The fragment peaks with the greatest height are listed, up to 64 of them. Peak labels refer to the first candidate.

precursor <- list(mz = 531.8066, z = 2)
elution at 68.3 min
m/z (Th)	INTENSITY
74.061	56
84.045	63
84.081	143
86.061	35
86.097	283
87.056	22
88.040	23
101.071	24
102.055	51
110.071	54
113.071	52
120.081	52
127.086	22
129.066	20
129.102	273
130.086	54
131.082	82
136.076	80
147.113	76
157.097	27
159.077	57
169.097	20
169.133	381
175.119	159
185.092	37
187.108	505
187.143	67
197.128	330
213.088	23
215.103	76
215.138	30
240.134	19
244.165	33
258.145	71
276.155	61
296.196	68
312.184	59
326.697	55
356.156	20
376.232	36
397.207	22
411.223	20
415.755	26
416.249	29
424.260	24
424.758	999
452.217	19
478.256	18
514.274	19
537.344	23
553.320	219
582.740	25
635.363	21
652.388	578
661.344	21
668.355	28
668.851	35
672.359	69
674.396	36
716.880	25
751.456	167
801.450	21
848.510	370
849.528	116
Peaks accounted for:
175.12  y(1) +R
553.32  y(4) +QLH
652.39  y(5) +V
326.70  y(5)++
751.46  y(6) +V
376.23  y(6)++
848.51  y(7) +P
424.76  y(7)++
215.10  b(2) +DV
411.22  b(4) +PV
635.36  y(5)-NH3
416.25  y(7)-NH3++
88.04  a(1)
187.11  a(2)
169.13  internal VP-CO
197.13  internal VP
296.20  internal VPV
674.40  internal PVVQLH
84.05  Q-NH3 immonium
86.10  L/I immonium
101.07  Q immonium
110.07  H immonium
Call: DVPVVQLHR, very strong
Chemical formula: C47H79N15O13; Explained intensity: 69%; Bonds covered: 5 of 8; Protein match: Integrin alpha-8 (Itga8, A2ARA8); Observed mass: 1061.599 Da; Order not fixed by the main ion series: D1-V2, Q6-H8

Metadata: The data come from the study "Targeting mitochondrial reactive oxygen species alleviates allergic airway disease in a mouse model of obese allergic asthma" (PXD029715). Species listed for the study: Bos taurus and Mus musculus. The sample: material: lung tissue; extract: DCP-Bio1 pull-down of cysteine-sulfenylated proteins. Digestion: trypsin. The instrument in this experiment was Q Exactive Plus.